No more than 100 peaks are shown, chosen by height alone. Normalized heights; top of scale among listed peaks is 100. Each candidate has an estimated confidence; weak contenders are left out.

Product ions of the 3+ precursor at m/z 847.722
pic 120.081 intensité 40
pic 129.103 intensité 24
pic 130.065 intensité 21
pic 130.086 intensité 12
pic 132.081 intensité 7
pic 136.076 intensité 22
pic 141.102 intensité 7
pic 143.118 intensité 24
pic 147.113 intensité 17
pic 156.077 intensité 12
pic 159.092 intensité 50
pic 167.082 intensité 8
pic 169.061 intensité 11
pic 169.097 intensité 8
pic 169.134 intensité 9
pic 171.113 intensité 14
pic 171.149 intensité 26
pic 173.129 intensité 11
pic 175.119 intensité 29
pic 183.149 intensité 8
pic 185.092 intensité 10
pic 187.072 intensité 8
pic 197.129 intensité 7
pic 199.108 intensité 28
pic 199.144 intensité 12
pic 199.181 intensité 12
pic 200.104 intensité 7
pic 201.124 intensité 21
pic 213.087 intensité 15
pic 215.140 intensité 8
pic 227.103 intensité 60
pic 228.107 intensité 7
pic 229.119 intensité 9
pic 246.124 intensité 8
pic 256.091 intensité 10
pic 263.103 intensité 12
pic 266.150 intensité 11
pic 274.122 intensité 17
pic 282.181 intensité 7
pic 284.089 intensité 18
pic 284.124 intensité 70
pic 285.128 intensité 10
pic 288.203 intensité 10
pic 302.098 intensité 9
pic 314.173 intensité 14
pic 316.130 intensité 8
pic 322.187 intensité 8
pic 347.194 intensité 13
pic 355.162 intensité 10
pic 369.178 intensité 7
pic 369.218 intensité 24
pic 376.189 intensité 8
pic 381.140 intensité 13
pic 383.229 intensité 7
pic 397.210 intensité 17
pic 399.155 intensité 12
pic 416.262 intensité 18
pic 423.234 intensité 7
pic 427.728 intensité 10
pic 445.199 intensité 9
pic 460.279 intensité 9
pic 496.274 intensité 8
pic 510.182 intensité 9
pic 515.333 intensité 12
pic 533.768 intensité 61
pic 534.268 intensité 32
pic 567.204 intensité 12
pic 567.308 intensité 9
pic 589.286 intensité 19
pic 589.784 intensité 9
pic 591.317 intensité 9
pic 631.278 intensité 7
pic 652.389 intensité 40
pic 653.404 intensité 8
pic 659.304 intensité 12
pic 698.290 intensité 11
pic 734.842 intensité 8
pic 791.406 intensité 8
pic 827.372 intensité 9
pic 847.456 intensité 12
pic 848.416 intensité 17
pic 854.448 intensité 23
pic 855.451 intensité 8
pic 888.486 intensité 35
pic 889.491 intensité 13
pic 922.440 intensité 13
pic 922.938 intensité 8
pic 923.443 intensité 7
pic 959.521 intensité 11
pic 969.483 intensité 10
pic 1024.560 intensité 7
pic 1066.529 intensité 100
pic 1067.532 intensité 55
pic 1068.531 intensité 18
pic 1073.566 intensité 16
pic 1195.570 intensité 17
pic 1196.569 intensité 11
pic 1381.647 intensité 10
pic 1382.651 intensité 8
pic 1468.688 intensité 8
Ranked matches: {"EGDPEGIFDLSWEPDSDHVQLR": "99%"}
Elemental formula: C111H161N29O40; Calculated monoisotopic mass: 2540.1456 Da; Explained intensity: 52%; Cleavages seen: 15 of 21; Protein match: Cadherin-16 (Cdh16, O88338); Position in protein: 494-515; Organism: Mus musculus; Measured neutral mass: 2540.144 Da
Marked peaks: 120.081 imm(F); 159.092 imm(W); 169.061 b2-18; 175.119 y1; 187.072 b2; 284.089 b3-18; 284.124 internal PEG; 285.128 internal PEG isotope; 288.203 y2; 302.098 b3; 376.189 internal IFD; 381.140 b4-18; 397.210 internal PEGI; 399.155 b4; 416.262 y3; 427.728 y7^2+; 510.182 b5-18; 515.333 y4; 533.768 y9^2+; 534.268 y9^2+ isotope; 567.204 b6-18; 589.286 y10-18^2+; 589.784 y10-18^2+ isotope; 652.389 y5; 659.304 internal PEGIFD; 734.842 y12^2+; 854.448 y7; 855.451 y7 isotope; 922.440 y15^2+; 922.938 y15^2+ isotope; 923.443 y15^2+ 2nd isotope; 969.483 y8; 1066.529 y9; 1067.532 y9 isotope; 1068.531 y9 2nd isotope; 1195.570 y10; 1196.569 y10 isotope; 1381.647 y11; 1382.651 y11 isotope; 1468.688 y12

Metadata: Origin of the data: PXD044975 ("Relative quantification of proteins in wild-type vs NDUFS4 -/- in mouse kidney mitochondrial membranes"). Sample origin: Mus musculus. Protease for the digest: trypsin. Acquisition: HCD on Q Exactive HF.